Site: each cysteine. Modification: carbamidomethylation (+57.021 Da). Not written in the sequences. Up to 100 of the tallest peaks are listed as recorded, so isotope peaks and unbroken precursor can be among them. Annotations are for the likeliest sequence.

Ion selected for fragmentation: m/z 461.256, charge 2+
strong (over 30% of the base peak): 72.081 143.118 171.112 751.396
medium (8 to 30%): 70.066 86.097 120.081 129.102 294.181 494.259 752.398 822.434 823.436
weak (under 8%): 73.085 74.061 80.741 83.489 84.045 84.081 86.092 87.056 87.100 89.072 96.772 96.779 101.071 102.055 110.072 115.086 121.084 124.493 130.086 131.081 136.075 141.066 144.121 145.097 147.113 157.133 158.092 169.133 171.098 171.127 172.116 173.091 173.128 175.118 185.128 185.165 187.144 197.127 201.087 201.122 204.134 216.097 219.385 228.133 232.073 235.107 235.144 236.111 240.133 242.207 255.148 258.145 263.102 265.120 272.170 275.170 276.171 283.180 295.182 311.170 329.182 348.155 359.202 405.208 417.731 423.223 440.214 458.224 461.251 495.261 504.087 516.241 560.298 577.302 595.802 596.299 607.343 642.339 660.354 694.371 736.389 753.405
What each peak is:
| m/z | ion |
|---|---|
| 147.113 | y1+ |
| 294.181 | y2+ |
| 423.223 | y3+ |
| 494.259 | y4+ |
| 607.343 | y5+ |
| 694.371 | y6+ |
| 751.396 | y7+ |
| 822.434 | y8+ |
| 171.112 | b2+ |
| 228.133 | b3+ |
| 129.102 | y1-H2O+ |
| 130.086 | y1-NH3+ |
| 276.171 | y2-H2O+ |
| 405.208 | y3-H2O+ |
| 143.118 | a2+ |
| 461.251 | precursor++ |
| 157.133 | internal-IA-CO |
| 173.091 | internal-AE-CO |
| 173.128 | internal-SI-CO |
| 185.128 | internal-IA |
| 201.087 | internal-AE |
| 201.122 | internal-SI |
| 216.097 | internal-AGS |
| 240.133 | internal-GSI-H2O |
| 258.145 | internal-GSI |
| 329.182 | internal-AGSI |
| 348.155 | internal-AEF |
| 72.081 | immonium V |
| 84.045 | immonium E-H2O |
| 84.081 | immonium K-NH3 |
| 86.097 | immonium L/I |
| 102.055 | immonium E |
| 120.081 | immonium F |
| 73.085 | immonium V M+1 |
| 87.100 | immonium L/I M+1 |
| 121.084 | immonium F M+1 |
| 144.121 | a2+ M+1 |
| 172.116 | b2+ M+1 |
| 295.182 | y2+ M+1 |
| 495.261 | y4+ M+1 |
| 752.398 | y7+ M+1 |
| 753.405 | y7+ M+2 |
| 823.436 | y8+ M+1 |
Proposed peptides:
#1 VAGSIAEFK [0.99]
Matched intensity: 80% | Bonds covered: 8 of 8 | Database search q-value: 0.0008 | Measured neutral mass: 920.497 Da | Termini: one end was not made by the enzyme

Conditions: The sample: organism: Synechococcus; treatment: cyanophage infection. Enzymatic digestion was performed using trypsin. Instrument: Q Exactive, HCD.